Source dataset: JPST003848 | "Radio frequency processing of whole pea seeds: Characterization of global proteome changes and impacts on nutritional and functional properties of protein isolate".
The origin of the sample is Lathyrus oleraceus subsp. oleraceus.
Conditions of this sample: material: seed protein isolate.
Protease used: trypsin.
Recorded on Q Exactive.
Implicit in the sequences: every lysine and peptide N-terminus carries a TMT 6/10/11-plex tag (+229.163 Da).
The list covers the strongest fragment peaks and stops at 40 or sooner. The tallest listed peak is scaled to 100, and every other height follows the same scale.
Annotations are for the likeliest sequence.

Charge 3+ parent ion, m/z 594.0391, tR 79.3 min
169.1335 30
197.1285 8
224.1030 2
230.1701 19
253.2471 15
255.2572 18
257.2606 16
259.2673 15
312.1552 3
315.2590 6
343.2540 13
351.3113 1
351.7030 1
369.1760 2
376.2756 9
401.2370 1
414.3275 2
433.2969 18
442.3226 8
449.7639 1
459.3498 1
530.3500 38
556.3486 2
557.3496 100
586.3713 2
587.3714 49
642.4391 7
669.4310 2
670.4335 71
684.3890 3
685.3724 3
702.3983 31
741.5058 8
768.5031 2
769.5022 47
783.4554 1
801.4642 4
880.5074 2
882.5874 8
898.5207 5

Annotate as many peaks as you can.
int. PV-CO 169.1335
int. PV 197.1285
cleaved tag 230.1701
int. PVN[Deamidated] 312.1552
a1 315.2590
b1 343.2540
y5²⁺ 351.7030
int. PVN[Deamidated]G 369.1760
y1 376.2756
y6²⁺ 401.2370
a2 414.3275
y2 433.2969
b2 442.3226
y7²⁺ 449.7639
y3 530.3500
b3 557.3496
y4 587.3714
a4 642.4391
b4 670.4335
y5-NH3 685.3724
y5 702.3983
a5 741.5058
b5 769.5022
y6 801.4642
b6 882.5874
y7 898.5207

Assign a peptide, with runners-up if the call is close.
LVDLVIPVN[Deamidated]GPGK (confidence 0.99)

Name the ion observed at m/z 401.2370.
Ion: y6²⁺. m/z: 401.2370. Corresponds to the last 6 residues (VNGPGK), charge 2+.

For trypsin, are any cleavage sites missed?
None present.

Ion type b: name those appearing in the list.
b1, b2, b3, b4, b5 and b6.

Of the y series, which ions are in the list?
y1, y2, y3, y4, y5, y6 and y7.